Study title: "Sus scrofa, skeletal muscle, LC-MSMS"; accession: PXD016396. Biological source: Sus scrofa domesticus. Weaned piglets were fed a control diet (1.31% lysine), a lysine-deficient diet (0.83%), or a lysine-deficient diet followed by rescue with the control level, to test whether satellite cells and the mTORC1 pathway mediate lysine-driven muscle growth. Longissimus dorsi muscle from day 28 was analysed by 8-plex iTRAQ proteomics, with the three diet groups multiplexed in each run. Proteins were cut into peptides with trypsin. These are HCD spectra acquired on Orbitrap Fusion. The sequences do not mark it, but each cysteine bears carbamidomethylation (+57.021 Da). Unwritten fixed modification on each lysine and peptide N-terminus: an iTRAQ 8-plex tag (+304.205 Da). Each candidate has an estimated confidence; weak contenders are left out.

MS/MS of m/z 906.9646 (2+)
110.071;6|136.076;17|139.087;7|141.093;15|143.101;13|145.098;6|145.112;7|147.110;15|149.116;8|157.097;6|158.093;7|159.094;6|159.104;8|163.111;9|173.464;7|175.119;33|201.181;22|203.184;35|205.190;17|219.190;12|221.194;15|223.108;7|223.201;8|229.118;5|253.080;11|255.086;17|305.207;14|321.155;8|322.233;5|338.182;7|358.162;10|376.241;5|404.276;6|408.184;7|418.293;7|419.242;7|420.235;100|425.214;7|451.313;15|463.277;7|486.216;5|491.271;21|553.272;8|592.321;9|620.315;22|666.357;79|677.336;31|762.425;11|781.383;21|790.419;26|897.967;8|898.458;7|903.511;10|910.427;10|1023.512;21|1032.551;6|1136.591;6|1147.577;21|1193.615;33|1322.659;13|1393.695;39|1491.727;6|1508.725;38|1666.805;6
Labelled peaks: 420.24: b1 | 666.36: y5 | 1393.70: y12 | 1193.62: y10 | 175.12: y1 | 677.34: b4 | 790.42: b5 | 620.32: b3 | 491.27: b2 | 1147.58: b8 | 1023.51: y8 | 781.38: y6 | 136.08: Y immonium | 1322.66: y11 | 762.43: a5 | 358.16: LED internal | 910.43: y7 | 903.51: b6 | 592.32: a3 | 321.16: y2-NH3 | 553.27: y4 | 897.97: p-H2O^2 | 425.21: y3 | 463.28: a2 | 408.18: y3-NH3 | 158.09: y1-NH3 | 338.18: y2 | 898.46: p-NH3^2 | 1136.59: y9 | 1032.55: b7 | 229.12: DL internal | 486.22: EDLQ internal
First choice: DAEGILEDLQSYR
How sure: 99%
Chemical formula: C71[13C]7H125N20[15N]O28; Monoisotopic mass: 1811.9208 Da; Precursor error: -3.4 ppm; Explained intensity: 63%; Source protein: CYFIP related Rac1 interactor B (CYRIB, A0A8D0MLW8); Protein positions: 214-226; Protein's organism: Sus scrofa; Residues whose order the peaks leave open: none